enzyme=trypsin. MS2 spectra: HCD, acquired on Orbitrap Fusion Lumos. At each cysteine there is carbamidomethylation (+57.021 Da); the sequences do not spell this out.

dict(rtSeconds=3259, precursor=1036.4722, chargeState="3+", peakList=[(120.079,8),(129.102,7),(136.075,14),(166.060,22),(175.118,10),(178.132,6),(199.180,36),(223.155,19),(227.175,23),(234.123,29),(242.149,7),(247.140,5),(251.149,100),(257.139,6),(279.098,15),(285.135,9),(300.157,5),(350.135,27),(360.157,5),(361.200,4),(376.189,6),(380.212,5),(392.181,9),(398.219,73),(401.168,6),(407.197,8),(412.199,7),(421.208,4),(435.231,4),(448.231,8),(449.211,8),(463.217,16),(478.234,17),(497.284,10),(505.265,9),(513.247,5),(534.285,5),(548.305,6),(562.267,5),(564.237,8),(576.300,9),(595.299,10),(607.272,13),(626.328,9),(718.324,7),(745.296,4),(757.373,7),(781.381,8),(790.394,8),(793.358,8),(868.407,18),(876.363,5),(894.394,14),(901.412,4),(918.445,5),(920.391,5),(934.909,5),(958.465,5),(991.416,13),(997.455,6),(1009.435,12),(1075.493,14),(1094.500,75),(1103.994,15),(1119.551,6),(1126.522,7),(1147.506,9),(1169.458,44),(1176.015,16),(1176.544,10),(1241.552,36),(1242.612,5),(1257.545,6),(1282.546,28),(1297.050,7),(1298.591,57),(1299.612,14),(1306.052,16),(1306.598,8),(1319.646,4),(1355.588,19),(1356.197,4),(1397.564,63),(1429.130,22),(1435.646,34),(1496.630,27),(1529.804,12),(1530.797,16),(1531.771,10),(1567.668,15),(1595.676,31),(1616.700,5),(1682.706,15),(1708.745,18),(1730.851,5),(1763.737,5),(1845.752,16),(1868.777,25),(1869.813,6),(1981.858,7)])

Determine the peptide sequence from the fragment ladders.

The precursor at m/z 1036.4722, charge 3+, has a neutral mass of 3106.395 Da.

Here is the y series, read from the C-terminus and starting from water plus a proton (19.018):
y1 175.118: +156.100 = R
y2 361.200: +186.082 = W
y3 448.231: +87.031 = S
y4 595.299: +147.068 = F
y5 781.381: +186.082 = W
y6 868.407: +87.026 = S
y7 997.455: +129.048 = E
y8 1094.500: +97.045 = P
y9 1241.552: +147.052 = F
y10 1298.591: +57.039 = G
y11 1435.646: +137.055 = H
y12 1595.676: +160.030 = C(+57.02)
y13 1708.745: +113.069 = L/I
y14 1868.777: +160.032 = C(+57.02)
y15 1981.858: +113.081 = L/I
The gap from the last y ion to the whole peptide (MH+) is 1125.54, which corresponds to an unread stretch

b series from the N-terminal end, starting value H+ (1.007):
b2 251.149: +250.142 = a gap that may be H + L/I (this step gives no order)
b3 398.219: +147.070 = F
b4 497.284: +99.065 = V
b5 626.328: +129.044 = E
b6 757.373: +131.045 = M
b8 901.412: +144.039 = a gap that may be G + S (this step gives no order)
b(n) 1126.522: +225.110 = a gap that may be P + Q (this step gives no order)

These singly charged ions give only part of the sequence: <250.142>FVEM<144.039><225.110>LCLCHGFPESWFSWR. Any L could be I.

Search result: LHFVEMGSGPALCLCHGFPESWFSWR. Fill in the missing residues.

250.142 Da is LH, whose residues add up to 250.143.
144.039 Da is GS, whose residues add up to 144.053.
225.110 Da is GPA, whose residues add up to 225.111.
The peptide's calculated mass is 3106.404 Da.

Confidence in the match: 99%
Annotation:
120.079,imm. F
175.118,y1
223.155,a2
247.140,int(FV)
251.149,b2
257.139,int(HF-28)
285.135,int(HF)
360.157,int(VEM)
361.200,y2
380.212,b3-18
398.219,b3
448.231,y3
497.284,b4
595.299,y4
626.328,b5
718.324,y11(2+)
757.373,b6
781.381,y5
868.407,y6
901.412,b8
934.909,y14(2+)
997.455,y7
1075.493,y17(2+)
1094.500,y8
1103.994,y18(2+)
1126.522,b11
1147.506,y19(2+)
1176.015,y20(2+)
1241.552,y9
1297.050,y22-18(2+)
1298.591,y10
1306.052,y22(2+)
1355.588,y23(2+)
1429.130,y24(2+)
1435.646,y11
1595.676,y12
1708.745,y13
1868.777,y14
1981.858,y15
Probably co-isolated: LIYDAVDICDTWEAMEK (2+, m/z 1036.47): b2 227.175, y3 407.197, y4 478.234, b4 505.265, b5 576.300, y5 607.272, b7 790.394, y7 894.394, y9 1169.458, y11 1397.564, y12 1496.630, y13 1567.668, y15 1845.752